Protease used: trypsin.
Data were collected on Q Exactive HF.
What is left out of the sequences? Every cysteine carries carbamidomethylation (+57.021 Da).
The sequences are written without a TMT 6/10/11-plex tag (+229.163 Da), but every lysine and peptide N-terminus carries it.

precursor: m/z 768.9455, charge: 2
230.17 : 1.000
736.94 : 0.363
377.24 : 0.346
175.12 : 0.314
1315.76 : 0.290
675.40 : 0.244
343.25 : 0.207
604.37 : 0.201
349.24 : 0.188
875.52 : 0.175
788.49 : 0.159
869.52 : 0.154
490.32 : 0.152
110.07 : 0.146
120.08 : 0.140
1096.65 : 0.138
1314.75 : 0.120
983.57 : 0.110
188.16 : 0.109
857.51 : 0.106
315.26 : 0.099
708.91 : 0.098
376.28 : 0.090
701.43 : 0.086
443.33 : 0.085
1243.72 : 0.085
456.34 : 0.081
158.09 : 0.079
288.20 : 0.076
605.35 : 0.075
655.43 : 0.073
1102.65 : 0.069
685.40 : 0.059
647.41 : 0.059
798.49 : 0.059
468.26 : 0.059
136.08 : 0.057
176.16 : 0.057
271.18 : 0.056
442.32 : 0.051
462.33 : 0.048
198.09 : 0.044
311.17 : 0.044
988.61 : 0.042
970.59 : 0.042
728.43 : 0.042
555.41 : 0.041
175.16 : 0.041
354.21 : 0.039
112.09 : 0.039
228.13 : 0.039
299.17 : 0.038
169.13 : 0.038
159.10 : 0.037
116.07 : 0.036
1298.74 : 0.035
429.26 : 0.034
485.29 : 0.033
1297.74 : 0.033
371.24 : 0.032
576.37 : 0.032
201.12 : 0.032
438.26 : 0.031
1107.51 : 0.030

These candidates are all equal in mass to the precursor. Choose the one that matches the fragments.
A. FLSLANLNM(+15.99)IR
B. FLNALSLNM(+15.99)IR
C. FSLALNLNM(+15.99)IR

Option B. Per candidate, the matched b and y ions number 7 for A, 10 for B and 6 for C.

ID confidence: very strong
Fragment annotation: y1 = 175.12; y2 = 288.20; b1 = 377.24; b2 = 490.32; b3 = 604.37; b4 = 675.40; b5 = 788.49; b6 = 875.52; b7 = 988.61; b8 = 1102.65; y1-17 = 158.09; y2-17 = 271.18; y3-64 = 371.24; y4-64 = 485.29; y6-64 = 685.40; y7-64 = 798.49; y8-64 = 869.52; y9-64 = 983.57; y10-64 = 1096.65; b6-18 = 857.51; b7-18 = 970.59; a1 = 349.24; a2 = 462.33; a3 = 576.37; a4 = 647.41; parent-64^2 = 736.94; int. LNA = 299.17; imm R-17 = 112.09; imm F = 120.08; intact tag = 230.17